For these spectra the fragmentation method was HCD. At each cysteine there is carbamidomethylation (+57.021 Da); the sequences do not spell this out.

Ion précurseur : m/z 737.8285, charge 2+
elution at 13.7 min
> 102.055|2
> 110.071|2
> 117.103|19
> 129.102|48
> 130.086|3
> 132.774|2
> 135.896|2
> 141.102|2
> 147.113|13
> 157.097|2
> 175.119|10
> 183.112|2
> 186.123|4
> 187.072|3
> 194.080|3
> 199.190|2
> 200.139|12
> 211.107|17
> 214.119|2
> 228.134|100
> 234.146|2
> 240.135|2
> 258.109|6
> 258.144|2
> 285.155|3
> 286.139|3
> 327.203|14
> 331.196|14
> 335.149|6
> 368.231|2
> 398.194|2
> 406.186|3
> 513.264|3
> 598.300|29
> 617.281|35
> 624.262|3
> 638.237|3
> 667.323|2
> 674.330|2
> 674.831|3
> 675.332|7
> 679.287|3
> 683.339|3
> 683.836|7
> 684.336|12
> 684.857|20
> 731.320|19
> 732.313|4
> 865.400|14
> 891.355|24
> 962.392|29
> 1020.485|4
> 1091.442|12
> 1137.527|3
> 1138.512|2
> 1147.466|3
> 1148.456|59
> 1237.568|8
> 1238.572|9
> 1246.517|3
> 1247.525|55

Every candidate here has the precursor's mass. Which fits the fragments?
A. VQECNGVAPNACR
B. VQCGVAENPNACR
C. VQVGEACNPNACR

Best fit: C
b and y ions with a match: 7 for A, 8 for B and 14 for C.

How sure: confident, 99%
Fragment annotation: 102.06 [Imm-E] | 129.10 [internal-VG-CO] | 157.10 [internal-VG] | 175.12 [y1] | 187.07 [internal-GE] | 200.14 [a2] | 211.11 [b2-NH3] | 228.13 [b2] | 258.11 [internal-GEA] | 285.16 [internal-QVG] | 286.14 [internal-VGE] | 327.20 [b3] | 335.15 [y2] | 406.19 [y3] | 513.26 [b5] | 617.28 [y5] | 624.26 [y11^2] | 679.29 [y12-H2O^2] | 731.32 [y6] | 891.36 [y7] | 962.39 [y8] | 1091.44 [y9] | 1148.46 [y10] | 1247.53 [y11]